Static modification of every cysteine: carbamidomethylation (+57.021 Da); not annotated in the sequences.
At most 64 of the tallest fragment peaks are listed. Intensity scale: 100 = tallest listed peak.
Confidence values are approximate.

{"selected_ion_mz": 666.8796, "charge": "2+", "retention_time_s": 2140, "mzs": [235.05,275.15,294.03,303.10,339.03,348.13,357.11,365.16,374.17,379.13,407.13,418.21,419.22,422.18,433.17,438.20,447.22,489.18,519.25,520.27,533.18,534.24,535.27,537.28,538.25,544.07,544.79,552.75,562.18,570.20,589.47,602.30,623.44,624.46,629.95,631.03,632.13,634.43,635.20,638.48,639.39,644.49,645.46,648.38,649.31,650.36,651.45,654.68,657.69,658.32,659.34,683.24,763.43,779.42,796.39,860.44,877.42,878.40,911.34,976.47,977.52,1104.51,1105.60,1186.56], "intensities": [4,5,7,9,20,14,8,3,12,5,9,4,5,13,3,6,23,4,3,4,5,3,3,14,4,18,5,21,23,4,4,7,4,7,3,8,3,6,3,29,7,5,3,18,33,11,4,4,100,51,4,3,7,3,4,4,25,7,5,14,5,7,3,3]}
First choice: EVQVNLIDFKK, 0.99
Chemical formula: C61H101N15O18
Calculated mass: 1331.7449 Da
Mass error: -0.2 ppm
Matched intensity: 47%
Observed mass: 1331.745 Da
Residues the ladder does not order: none
What each peak is:
m/z 275.15: y2
m/z 339.03: b3-H2O
m/z 357.11: b3
m/z 422.18: y3
m/z 438.20: b4-H2O
m/z 519.25: y4-H2O
m/z 520.27: y4-NH3
m/z 537.28: y4
m/z 538.25: y4 M+1
m/z 552.75: y9^2+
m/z 570.20: b5
m/z 602.30: y10^2+
m/z 650.36: y5
m/z 651.45: y5 M+1
m/z 657.69: precursor-H2O^2+
m/z 683.24: b6
m/z 763.43: y6
m/z 779.42: b7-NH3
m/z 796.39: b7
m/z 860.44: y7-NH3
m/z 877.42: y7
m/z 878.40: y7 M+1
m/z 911.34: b8
m/z 976.47: y8
m/z 977.52: y8 M+1
m/z 1104.51: y9
m/z 1105.60: y9 M+1

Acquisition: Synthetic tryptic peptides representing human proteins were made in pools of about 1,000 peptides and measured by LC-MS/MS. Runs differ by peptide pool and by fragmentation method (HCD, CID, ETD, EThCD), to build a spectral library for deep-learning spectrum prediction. Conditions of this sample: run type: standard; material: synthetic tryptic peptide pool. Data were collected with CID fragmentation on Orbitrap Fusion ETD. The fragment scans are low resolution (about ±0.5 m/z). The sample consists of synthetic peptides.